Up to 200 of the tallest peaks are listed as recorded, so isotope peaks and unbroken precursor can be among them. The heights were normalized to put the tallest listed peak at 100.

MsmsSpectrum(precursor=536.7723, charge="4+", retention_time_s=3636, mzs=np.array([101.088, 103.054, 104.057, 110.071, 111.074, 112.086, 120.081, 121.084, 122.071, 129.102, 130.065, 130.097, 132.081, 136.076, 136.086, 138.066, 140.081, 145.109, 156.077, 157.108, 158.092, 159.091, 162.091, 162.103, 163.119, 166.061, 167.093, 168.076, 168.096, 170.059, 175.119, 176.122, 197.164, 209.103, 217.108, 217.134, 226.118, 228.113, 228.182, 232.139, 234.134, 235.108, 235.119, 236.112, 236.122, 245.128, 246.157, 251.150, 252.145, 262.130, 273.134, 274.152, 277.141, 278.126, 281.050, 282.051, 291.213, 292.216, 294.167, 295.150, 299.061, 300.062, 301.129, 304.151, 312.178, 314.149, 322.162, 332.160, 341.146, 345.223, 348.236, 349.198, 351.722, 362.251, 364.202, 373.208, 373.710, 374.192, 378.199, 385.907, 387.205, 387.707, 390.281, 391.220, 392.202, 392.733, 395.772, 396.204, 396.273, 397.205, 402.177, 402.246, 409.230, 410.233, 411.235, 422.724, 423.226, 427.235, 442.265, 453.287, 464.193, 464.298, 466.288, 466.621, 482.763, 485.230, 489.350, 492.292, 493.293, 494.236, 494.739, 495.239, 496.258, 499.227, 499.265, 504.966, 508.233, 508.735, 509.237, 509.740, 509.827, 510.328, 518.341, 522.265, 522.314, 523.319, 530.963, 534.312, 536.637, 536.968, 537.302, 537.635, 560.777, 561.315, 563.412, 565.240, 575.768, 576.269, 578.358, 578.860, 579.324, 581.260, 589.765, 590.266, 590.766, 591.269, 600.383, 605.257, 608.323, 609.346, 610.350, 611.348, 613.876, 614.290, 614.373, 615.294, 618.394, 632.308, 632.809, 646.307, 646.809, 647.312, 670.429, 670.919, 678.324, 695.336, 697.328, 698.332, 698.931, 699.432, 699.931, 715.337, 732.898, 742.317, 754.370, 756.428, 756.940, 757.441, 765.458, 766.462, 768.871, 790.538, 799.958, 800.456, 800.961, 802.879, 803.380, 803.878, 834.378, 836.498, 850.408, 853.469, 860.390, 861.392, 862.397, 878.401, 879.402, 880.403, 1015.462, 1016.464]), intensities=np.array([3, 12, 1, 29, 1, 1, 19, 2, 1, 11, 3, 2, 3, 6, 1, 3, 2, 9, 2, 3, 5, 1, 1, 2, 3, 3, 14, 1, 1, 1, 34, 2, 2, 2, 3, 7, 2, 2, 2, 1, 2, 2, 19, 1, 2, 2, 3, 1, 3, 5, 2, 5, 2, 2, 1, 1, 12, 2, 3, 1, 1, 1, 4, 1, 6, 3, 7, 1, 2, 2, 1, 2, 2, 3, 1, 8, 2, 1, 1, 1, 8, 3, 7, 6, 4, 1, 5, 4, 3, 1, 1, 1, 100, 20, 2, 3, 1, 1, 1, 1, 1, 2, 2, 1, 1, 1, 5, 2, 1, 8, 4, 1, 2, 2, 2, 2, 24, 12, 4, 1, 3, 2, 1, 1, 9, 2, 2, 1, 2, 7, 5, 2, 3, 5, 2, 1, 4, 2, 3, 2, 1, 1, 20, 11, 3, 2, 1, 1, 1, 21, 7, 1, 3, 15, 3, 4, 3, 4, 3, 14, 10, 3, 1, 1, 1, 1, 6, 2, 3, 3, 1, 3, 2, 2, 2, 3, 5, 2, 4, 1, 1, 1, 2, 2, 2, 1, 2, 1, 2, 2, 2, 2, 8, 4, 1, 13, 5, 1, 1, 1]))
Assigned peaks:
* 175.119 = y1 +R
* 312.178 = y2 +H
* 409.230 = y3 +P
* 522.314 = y4 +L
* 609.346 = y5 +S
* 853.469 = y7 +PF
* 427.235 = y7++
* 274.152 = b1 +(+144.10)-E
* 499.265 = b3 +PQ
* 614.290 = b4 +D
* 715.337 = b5 +T
* 878.401 = b6 +Y
* 1015.462 = b7 +H
* 508.233 = b7++
* 589.765 = b8++ +Y
* 646.307 = b9++ +L
* 157.108 = y1-H2O
* 158.092 = y1-NH3
* 294.167 = y2-H2O
* 295.150 = y2-NH3
* 391.220 = y3-H2O
* 392.202 = y3-NH3
* 697.328 = b5-H2O
* 860.390 = b6-H2O
* 499.227 = b7-H2O++
* 802.879 = b12-H2O++
* 246.157 = a1
* 850.408 = a6
* 217.134 = internal-PF-CO
* 226.118 = internal-PQ
* 235.108 = internal-FS
* 235.119 = internal-PH
* 245.128 = internal-PF
* 273.134 = internal-YH-CO
* 301.129 = internal-YH
* 314.149 = internal-PFS-H2O
* 332.160 = internal-PFS
* 341.146 = internal-PQD
* 402.177 = internal-TYH
* 464.193 = internal-YHY
* 565.240 = internal-TYHY
* 605.257 = internal-PQDTY
* 742.317 = internal-PQDTYH
* 110.071 = imm H
* 112.086 = imm R-NH3
* 120.081 = imm F
* 136.076 = imm Y
* 145.109 = intact tag
* 111.074 = imm H M+1
* 121.084 = imm F M+1
* 176.122 = y1 M+1
* 236.122 = internal-PH M+1
* 410.233 = y3 M+1
* 411.235 = y3 M+2
* 508.735 = b7++ M+1
* 509.237 = b7++ M+2
* 509.740 = b7++ M+3
* 523.319 = y4 M+1
* 590.266 = b8++ M+1
* 590.766 = b8++ M+2
* 591.269 = b8++ M+3
* 610.350 = y5 M+1
* 611.348 = y5 M+2
* 615.294 = b4 M+1
* 646.809 = b9++ M+1
* 647.312 = b9++ M+2
* 698.332 = b5-H2O M+1
* 803.380 = b12-H2O++ M+1
* 803.878 = b12-H2O++ M+2
* 861.392 = b6-H2O M+1
* 862.397 = b6-H2O M+2
* 879.402 = b6 M+1
* 880.403 = b6 M+2
* 1016.464 = b7 M+1
Peptide: (+144.10)-EPQDTYHYLPFSLPHR
Confidence: almost certain
Runners-up: none found
PTMs: an iTRAQ 4-plex tag on the N-terminus | Formula: C97[13C]3H142N25[15N]O27 | Calculated monoisotopic mass: 2143.0609 Da | Bond coverage: 13 of 15 | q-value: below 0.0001 | From protein: Clusterin (CLU, P10909) | Position in protein: 199-214 | Observed mass: 2143.060 Da | Order taken from the database: P2-Q3, P10-F11

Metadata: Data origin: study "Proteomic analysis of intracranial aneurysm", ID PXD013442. The sample derives from Homo sapiens. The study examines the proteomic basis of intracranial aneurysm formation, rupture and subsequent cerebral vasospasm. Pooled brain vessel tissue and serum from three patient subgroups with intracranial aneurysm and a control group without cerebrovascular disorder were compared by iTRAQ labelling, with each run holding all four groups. Conditions of this sample: material: brain vessel tissue; groups in itraq mix: control and three intracranial aneurysm subgroups (pooled). The digest was prepared with trypsin. Mass spectrometer LTQ Orbitrap, fragmentation HCD.